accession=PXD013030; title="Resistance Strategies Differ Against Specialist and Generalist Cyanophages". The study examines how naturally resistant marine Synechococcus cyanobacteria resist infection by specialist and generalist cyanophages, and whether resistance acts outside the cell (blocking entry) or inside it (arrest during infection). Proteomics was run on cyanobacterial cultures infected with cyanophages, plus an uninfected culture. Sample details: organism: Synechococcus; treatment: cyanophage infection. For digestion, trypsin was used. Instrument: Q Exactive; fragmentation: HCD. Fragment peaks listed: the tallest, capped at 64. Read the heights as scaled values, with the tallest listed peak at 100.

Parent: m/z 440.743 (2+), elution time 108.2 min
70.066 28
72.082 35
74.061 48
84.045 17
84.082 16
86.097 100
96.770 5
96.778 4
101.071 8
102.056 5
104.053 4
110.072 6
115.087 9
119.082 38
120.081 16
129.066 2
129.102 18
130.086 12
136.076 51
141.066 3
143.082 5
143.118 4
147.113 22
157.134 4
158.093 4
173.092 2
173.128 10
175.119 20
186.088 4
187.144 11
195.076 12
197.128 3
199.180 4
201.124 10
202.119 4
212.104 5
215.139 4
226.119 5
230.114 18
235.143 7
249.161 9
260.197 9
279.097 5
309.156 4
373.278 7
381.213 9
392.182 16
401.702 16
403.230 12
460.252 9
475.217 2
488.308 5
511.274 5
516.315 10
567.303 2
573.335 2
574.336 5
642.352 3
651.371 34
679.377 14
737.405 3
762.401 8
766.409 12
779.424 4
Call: TQYDLIK (99%)
Calculated monoisotopic mass: 879.4702 Da | Bonds covered: 6 of 6 | Precursor neutral mass: 879.471 Da | Order taken from the database: none
Peak labels:
74.06  a1
84.05  imm(Q-NH3)
84.08  imm(K-NH3)
86.10  imm(L/I)
101.07  imm(Q)
129.10  y1-H2O
130.09  y1-NH3
136.08  imm(Y)
147.11  y1
202.12  a2
212.10  b2-H2O
230.11  b2
260.20  y2
279.10  internal-YD
373.28  y3
381.21  y6-H2O^2+
392.18  internal-YDL
488.31  y4
651.37  y5
762.40  y6-NH3
779.42  y6